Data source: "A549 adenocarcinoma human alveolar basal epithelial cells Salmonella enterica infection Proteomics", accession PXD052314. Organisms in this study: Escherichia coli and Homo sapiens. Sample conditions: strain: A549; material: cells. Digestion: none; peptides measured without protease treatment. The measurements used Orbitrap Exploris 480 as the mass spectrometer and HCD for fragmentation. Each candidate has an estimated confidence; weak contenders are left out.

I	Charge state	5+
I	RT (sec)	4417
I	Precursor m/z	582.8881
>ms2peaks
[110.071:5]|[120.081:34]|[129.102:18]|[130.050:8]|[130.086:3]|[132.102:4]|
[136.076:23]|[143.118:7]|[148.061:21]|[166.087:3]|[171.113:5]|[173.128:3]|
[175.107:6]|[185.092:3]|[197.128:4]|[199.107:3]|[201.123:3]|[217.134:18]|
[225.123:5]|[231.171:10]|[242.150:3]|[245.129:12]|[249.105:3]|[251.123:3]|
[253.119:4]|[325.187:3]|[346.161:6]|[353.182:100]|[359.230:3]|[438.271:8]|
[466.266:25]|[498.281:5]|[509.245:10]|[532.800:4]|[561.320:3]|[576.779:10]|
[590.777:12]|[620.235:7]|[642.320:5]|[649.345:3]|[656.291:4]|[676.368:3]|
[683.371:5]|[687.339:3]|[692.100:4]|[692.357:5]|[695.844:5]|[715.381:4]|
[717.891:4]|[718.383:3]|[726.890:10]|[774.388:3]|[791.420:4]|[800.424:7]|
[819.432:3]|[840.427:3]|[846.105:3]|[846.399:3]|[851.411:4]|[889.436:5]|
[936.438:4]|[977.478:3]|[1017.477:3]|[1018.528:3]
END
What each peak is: 120.08 (imm F), 136.08 (imm Y), 148.06 (y1), 217.13 (a2), 245.13 (b2), 590.78 (b9(2+)), 509.25 (b8(2+)), 726.89 (y13(2+)), 130.05 (y1-18), 620.24 (b5), 800.42 (y14(2+)), 346.16 (y3), 683.37 (y12(2+)), 889.44 (b7), 656.29 (b10(2+)), 791.42 (y14-18(2+)), 717.89 (y13-18(2+)), 249.11 (y2), 819.43 (y7-17), 718.38 (y13-17(2+)), 1017.48 (b8)
Candidate sequences:
  PFMEDLRQYMFSSLKNSKKYAPTE (high)
Modified residues: none
Error: -1.7 ppm
Intensity explained: 39%
Measured neutral mass: 2909.404 Da